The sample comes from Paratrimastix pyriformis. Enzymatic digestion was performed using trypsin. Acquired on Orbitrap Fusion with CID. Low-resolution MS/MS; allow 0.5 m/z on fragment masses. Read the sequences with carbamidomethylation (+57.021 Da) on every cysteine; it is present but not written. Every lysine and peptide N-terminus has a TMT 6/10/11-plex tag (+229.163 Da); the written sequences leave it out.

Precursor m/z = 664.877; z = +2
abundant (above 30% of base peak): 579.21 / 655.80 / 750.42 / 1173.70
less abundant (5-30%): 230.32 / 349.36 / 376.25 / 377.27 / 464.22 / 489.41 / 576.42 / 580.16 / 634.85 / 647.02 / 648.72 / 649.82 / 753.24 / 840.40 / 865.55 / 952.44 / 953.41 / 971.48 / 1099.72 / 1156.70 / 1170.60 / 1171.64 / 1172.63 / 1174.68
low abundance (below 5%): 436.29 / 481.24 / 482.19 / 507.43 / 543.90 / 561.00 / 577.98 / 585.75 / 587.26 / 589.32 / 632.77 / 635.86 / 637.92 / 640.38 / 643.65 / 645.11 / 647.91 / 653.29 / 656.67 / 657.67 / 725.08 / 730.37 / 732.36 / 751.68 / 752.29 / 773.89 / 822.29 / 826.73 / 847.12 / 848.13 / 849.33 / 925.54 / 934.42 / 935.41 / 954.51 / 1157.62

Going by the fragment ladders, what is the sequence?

Neutral mass 1327.739 Da (precursor m/z 664.877, 2+).

y ions read from the C-terminal end; the starting point is water plus a proton (19.018):
y1 376.25: +357.23 = K(+229.16)
y2 489.41: +113.16 = L/I
y3 576.42: +87.01 = S
y5 750.42: +174.00 = a mass that would fit S + S
y6 865.55: +115.13 = D
y7 952.44: +86.89 = S
Mass difference, last y ion to MH+: 376.31 = F with the terminal +229.16

Stepping through the b ions from the N-terminus, beginning from a proton (1.007):
b1 377.27: +376.26 = F with the terminal +229.16
b2 464.22: +86.95 = S
b3 579.21: +114.99 = D
b5 753.24: +174.03 = a mass that would fit S + S
b6 840.40: +87.16 = S
From the final b ion to the whole peptide (MH+ minus water): 470.34 = a gap that could be K(+229.16) + L/I

Partial sequence: FSD{174.03}SLK. L is written for L/I.

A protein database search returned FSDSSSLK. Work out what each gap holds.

174.03 = SS (calculated 174.064)
The peptide's calculated mass is 1327.739 Da.

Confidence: high
Annotated peaks:
ion	m/z
a1	349.36
y1	376.25
b1	377.27
a2	436.29
b2	464.22
y2	489.41
y3	576.42
b3	579.21
b3 iso1	580.16
prec-H2O 2+	655.80
y5-H2O	732.36
y5	750.42
b5	753.24
b6-H2O	822.29
b6	840.40
y6	865.55
y7-H2O	934.42
y7	952.44